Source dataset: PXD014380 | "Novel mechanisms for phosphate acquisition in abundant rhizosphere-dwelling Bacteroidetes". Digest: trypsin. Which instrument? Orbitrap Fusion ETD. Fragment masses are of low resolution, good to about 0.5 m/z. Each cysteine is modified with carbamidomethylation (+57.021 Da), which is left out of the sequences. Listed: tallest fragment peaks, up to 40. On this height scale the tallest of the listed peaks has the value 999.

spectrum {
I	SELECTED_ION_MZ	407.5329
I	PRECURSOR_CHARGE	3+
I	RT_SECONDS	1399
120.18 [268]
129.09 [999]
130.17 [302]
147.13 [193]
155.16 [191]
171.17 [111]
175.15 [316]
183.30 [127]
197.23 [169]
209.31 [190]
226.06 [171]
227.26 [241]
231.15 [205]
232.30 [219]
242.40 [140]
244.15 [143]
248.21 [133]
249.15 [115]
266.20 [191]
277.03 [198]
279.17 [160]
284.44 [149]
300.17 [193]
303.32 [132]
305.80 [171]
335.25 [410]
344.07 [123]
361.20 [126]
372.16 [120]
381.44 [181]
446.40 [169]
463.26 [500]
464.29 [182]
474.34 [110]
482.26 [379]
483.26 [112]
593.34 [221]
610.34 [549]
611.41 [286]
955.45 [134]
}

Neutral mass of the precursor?
1219.577 Da, from (m/z − 1.00728) × 3.

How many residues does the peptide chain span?
Its length is 9 residues.

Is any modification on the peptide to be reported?
None.

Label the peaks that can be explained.
147.13,y1
303.32,y2
463.26,y3
232.30,y3^2+
610.34,y4
305.80,y4^2+
955.45,y7
266.20,b2
482.26,b4
129.09,y1-H2O
248.21,b2-H2O
593.34,b5-H2O or y4-NH3
120.18,immonium F
483.26,b4 isotope
611.41,y4 isotope

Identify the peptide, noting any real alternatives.
HKDTEFCRK
Conf.: secure